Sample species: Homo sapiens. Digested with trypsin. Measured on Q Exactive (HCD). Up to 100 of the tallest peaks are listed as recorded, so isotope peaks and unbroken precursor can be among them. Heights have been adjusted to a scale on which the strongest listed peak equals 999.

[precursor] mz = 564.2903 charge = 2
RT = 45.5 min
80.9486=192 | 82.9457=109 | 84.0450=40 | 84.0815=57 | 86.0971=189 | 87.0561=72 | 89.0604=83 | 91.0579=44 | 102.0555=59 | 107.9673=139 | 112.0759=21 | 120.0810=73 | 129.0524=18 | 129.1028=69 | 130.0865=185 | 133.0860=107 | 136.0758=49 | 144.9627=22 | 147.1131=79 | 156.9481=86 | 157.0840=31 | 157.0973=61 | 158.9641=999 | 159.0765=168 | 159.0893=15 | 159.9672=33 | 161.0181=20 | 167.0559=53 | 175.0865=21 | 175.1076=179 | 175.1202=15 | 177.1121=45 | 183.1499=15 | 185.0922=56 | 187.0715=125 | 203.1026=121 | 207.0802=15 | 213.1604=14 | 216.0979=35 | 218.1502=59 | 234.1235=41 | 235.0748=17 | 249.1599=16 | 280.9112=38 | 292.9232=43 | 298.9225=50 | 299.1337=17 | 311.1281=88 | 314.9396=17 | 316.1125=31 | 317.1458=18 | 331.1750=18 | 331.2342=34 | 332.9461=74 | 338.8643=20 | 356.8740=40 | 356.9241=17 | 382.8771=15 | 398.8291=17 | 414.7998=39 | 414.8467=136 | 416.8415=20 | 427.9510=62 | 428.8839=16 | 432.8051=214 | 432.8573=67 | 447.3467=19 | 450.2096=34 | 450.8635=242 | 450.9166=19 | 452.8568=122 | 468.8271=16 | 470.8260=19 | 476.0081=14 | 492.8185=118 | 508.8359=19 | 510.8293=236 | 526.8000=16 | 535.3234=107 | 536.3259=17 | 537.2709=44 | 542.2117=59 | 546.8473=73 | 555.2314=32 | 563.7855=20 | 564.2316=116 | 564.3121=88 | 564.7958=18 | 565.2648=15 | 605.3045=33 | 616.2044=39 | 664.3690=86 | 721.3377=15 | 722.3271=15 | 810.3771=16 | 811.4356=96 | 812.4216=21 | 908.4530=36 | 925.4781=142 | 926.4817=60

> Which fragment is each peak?
m/z 147.1131: y1
m/z 218.1502: y2
m/z 331.2342: y3
m/z 535.3234: y5
m/z 664.3690: y6
m/z 811.4356: y7
m/z 925.4781: y8
m/z 203.1026: b2
m/z 317.1458: b3
m/z 129.1028: y1-18
m/z 130.0865: y1-17
m/z 908.4530: y8-17
m/z 185.0922: b2-18
m/z 299.1337: b3-18
m/z 175.1076: a2
m/z 84.0450: immonium E-18
m/z 84.0815: immonium K-17
m/z 86.0971: immonium L/I
m/z 87.0561: immonium N
m/z 102.0555: immonium E
m/z 120.0810: immonium F
m/z 536.3259: y5 M+1
m/z 926.4817: y8 M+1

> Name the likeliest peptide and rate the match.
1. TTNFEGFLAK 0.99

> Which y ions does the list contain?
y1, y2, y3, y5, y6, y7 and y8.

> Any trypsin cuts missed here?
None.